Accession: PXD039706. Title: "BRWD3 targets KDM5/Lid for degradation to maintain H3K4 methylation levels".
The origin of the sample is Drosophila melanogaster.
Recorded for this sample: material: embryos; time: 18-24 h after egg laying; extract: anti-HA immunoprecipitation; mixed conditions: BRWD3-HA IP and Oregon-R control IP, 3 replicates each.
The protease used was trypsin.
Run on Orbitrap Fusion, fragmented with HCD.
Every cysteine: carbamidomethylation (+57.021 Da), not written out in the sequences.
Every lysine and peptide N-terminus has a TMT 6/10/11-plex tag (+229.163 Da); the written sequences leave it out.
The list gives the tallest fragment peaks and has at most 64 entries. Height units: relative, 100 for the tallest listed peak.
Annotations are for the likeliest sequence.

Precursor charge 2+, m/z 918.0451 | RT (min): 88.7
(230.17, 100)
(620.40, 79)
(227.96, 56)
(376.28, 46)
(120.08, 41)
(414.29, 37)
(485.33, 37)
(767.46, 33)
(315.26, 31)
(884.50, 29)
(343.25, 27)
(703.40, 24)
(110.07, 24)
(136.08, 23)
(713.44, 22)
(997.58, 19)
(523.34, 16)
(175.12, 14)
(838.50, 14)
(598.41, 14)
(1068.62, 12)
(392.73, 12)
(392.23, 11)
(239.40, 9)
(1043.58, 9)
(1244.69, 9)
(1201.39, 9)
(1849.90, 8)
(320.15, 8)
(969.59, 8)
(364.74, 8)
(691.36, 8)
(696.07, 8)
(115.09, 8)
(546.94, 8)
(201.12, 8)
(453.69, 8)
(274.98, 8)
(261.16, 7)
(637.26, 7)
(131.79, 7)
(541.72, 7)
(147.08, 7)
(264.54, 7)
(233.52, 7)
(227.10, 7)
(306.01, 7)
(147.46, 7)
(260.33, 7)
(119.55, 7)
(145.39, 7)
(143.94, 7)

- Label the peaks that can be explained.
  imm. F 120.08, whole tag 230.17, a1+ 315.26, b1+ 343.25, y1+ 376.28, b2+ 414.29, b3+ 485.33, y2+ 523.34, b4+ 598.41, y3+ 620.40, b5+ 713.44, y4+ 767.46, y5+ 838.50, b7+ 884.50, a8+ 969.59, b8+ 997.58, b9+ 1068.62

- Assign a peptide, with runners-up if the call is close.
  1) IAAIDNGLAFPFK: 99%

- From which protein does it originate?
  Phosphatidylinositol 4-kinase type 2 (Pi4KIIalpha, Q8STF7), residues 576 to 588; number of other genes with the same peptide: 1.